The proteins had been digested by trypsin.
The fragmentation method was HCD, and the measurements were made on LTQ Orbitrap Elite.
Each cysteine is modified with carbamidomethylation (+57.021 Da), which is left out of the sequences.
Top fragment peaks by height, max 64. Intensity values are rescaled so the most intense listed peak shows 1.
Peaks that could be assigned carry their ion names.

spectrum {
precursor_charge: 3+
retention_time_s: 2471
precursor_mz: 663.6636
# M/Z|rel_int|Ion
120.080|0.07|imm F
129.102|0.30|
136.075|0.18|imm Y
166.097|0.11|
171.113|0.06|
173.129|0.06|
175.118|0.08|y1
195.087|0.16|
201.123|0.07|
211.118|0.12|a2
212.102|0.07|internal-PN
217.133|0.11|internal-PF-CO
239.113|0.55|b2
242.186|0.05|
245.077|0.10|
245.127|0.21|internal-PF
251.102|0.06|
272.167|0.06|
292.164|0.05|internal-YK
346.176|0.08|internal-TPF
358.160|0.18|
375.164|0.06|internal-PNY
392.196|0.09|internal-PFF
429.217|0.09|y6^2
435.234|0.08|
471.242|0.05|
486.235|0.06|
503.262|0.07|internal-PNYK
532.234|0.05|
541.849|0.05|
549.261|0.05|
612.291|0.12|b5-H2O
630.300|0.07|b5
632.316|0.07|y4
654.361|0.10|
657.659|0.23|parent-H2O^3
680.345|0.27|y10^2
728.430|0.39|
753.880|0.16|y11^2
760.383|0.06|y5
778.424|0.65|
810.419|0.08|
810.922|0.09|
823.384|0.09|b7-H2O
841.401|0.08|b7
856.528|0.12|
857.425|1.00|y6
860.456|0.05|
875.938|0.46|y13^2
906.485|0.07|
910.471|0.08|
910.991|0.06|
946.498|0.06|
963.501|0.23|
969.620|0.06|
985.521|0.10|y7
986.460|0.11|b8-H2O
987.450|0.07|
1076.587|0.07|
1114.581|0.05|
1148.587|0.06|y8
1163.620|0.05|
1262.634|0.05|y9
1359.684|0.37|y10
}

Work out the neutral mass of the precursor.
1987.969 Da = 3 × (m/z − 1.00728).

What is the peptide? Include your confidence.
HTPFFPNYKPQFYFR
How sure: high